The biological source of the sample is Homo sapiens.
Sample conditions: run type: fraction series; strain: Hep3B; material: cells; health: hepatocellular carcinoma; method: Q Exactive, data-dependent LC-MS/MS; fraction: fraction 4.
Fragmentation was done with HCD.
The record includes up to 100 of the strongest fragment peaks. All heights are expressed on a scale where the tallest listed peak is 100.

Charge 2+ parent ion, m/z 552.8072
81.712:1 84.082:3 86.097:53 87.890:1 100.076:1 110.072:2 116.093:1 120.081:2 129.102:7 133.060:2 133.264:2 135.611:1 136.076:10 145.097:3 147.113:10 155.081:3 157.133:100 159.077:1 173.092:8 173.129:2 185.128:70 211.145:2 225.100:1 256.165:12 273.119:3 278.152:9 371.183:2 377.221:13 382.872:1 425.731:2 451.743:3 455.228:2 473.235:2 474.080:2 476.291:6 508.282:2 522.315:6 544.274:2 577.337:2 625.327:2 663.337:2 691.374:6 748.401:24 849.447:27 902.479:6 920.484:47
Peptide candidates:
1. ALATGNTVVMK, 0.99
Monoisotopic mass: 1103.6009 Da | From protein: Aldehyde dehydrogenase X, mitochondrial (ALDH1B1, P30837) | Protein's organism: Homo sapiens | Order taken from the database: A1-L2
Annotation: 147.113 is y1, 278.152 is y2, 377.221 is y3, 476.291 is y4, 577.337 is y5, 691.374 is y6, 748.401 is y7, 849.447 is y8, 920.484 is y9, 185.128 is b2, 256.165 is b3, 129.102 is y1-H2O, 902.479 is y9-H2O, 451.743 is y9-H2O++, 508.282 is y10-H2O++, 157.133 is a2, 145.097 is internal AT-CO, 155.081 is internal AT-H2O, 159.077 is internal TG, 173.092 is internal AT, 273.119 is internal TGN, 84.082 is imm(K-NH3), 86.097 is imm(L/I)